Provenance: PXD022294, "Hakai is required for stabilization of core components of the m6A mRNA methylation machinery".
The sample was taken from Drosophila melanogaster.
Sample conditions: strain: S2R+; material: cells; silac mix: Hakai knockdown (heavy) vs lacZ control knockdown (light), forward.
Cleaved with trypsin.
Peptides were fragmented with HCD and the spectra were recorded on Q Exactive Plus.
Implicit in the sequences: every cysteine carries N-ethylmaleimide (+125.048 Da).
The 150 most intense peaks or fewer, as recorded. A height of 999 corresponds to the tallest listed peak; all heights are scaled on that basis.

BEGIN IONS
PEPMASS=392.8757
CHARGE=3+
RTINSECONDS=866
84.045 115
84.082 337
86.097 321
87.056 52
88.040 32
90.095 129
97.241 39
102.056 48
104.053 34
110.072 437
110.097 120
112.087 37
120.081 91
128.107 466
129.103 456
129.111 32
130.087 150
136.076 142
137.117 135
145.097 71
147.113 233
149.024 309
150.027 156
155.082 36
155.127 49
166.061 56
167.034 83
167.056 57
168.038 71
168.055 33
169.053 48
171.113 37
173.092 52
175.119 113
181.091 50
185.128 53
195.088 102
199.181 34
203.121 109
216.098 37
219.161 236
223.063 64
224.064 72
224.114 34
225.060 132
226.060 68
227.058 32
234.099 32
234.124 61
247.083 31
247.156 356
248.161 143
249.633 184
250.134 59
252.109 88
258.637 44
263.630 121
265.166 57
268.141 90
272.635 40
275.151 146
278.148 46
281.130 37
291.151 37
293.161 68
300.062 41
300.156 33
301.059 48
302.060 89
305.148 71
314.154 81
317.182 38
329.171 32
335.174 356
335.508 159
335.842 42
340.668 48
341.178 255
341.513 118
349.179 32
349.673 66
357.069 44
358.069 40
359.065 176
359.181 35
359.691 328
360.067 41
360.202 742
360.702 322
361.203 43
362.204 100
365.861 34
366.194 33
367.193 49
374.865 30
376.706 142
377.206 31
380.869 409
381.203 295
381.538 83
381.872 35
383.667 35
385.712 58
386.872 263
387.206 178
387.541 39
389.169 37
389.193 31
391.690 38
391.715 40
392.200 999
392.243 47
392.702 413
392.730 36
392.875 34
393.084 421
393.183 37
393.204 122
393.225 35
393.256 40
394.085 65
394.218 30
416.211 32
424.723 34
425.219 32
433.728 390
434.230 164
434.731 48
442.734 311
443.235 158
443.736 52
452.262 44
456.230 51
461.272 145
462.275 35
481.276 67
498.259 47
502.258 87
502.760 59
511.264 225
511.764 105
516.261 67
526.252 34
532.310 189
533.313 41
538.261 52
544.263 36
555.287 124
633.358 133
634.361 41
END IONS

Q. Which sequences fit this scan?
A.
1. (+42.01)-LHGGHTAVNTK - good, 85%

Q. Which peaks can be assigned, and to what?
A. a1 at 128.11, y1-18 at 129.10, imm. H at 110.07, y9-18^2 at 433.73, imm. K-17 at 84.08, imm. L/I at 86.10, y9^2 at 442.73, p-18^3 at 386.87, y10^3 at 341.18, y1 at 147.11, y10^2 at 511.26, y5 at 532.31, p-18^3 M+1 at 387.21, y9-18^2 M+1 at 434.23, y9^2 M+1 at 443.24, y1-17 at 130.09, b2-18 at 275.15, y4 at 461.27, y7-18^2 at 376.71, y6 at 633.36, b5-18^2 at 263.63, y10^3 M+1 at 341.51, y10^2 M+1 at 511.76, y3 at 362.20, int. HGG at 252.11, y10-18^2 at 502.26, b6-18^2 at 314.15, b2 at 293.16, b7-18^2 at 349.67, y10-18^2 M+1 at 502.76, y7^2 at 385.71, a2 at 265.17, y3-17^2 at 173.09, imm. N at 87.06, y9^2 M+2 at 443.74, b9-18^2 at 456.23, y9-18^2 M+2 at 434.73, y6 M+1 at 634.36, y5 M+1 at 533.31, b5^2 at 272.64, p-18^3 M+2 at 387.54, y6^2 at 317.18, int. HGGH at 389.17, b5 at 544.26, y4 M+1 at 462.28, b5-18 at 526.25, p^3 at 392.88, a1 M+1 at 129.11, b4-18 at 389.19, y7-18^2 M+1 at 377.21